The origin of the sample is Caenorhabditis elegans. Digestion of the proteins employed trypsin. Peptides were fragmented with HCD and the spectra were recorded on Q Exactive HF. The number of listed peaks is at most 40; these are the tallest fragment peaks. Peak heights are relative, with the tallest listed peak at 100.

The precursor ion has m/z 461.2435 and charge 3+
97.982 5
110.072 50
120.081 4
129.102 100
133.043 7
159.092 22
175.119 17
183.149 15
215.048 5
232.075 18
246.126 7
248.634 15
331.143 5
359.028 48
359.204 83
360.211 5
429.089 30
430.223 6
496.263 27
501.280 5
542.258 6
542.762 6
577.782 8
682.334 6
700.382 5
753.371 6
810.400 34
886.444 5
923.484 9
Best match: KVAC(cam)IGAWHPSR
Match probability: 0.99
Next best: nothing close
Modified residues: carbamidomethylation on C4; Calculated monoisotopic mass: 1380.7085 Da; Error: +0.1 ppm; Protein's organism: Caenorhabditis elegans; Observed mass: 1380.709 Da
Annotation: 175.119 [y1], 359.204 [y3], 496.263 [y4], 248.634 [y4^2], 682.334 [y5], 753.371 [y6], 810.400 [y7], 923.484 [y8], 542.258 [y9^2], 577.782 [y10^2], 700.382 [b7], 232.075 [internal AC(cam)], 331.143 [internal VAC(cam)], 110.072 [imm(H)], 133.043 [imm(C(cam))], 159.092 [imm(W)], 542.762 [y9^2 isotope]